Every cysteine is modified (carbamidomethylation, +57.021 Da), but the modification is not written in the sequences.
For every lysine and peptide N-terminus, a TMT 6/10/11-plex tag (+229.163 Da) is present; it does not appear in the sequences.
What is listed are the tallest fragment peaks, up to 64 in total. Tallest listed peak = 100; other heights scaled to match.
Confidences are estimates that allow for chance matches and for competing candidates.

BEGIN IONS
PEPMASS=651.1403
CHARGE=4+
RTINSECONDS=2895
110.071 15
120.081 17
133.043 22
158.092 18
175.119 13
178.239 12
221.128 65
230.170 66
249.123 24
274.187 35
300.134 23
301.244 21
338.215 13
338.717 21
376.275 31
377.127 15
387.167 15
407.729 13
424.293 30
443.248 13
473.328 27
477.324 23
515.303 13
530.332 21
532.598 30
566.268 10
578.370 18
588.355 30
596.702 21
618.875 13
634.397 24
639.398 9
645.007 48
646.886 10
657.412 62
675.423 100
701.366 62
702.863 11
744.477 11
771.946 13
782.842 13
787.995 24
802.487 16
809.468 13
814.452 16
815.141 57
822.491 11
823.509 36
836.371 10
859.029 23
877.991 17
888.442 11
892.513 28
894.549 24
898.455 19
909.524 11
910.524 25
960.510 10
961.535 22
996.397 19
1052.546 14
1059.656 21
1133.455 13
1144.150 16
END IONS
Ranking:
  EGVADIAAASAKPDNKK (0.99)
Modified residues: only the fixed ones
Molecular formula: C103[13C]16H201N25[15N]4O34
Calculated mass: 2600.5309 Da
Error: +0.5 ppm
Matched intensity: 31%
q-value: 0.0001
From protein: Calpastatin (CAST, A0ABI7WUM1)
Measured neutral mass: 2600.532 Da
Residues whose order the peaks leave open: E1-V3, A4-D5, A11-K12, P13-D14, N15-K16
Annotated peaks: {"376.275": "y1", "424.293": "y3²⁺", "1059.656": "y5", "530.332": "y5²⁺", "744.477": "y7²⁺", "787.995": "y8²⁺", "823.509": "y9²⁺", "859.029": "y10²⁺", "894.549": "y11²⁺", "596.702": "y11³⁺", "634.397": "y12³⁺", "515.303": "b3", "701.366": "b5", "814.452": "b6", "771.946": "b12²⁺", "877.991": "b14²⁺", "646.886": "precursor-NH3⁴⁺", "230.170": "whole tag"}

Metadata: This one is from Felis catus. Conditions of this sample: material: kidney medulla. The peptides result from digestion with trypsin. MS instrument: Orbitrap Fusion Lumos.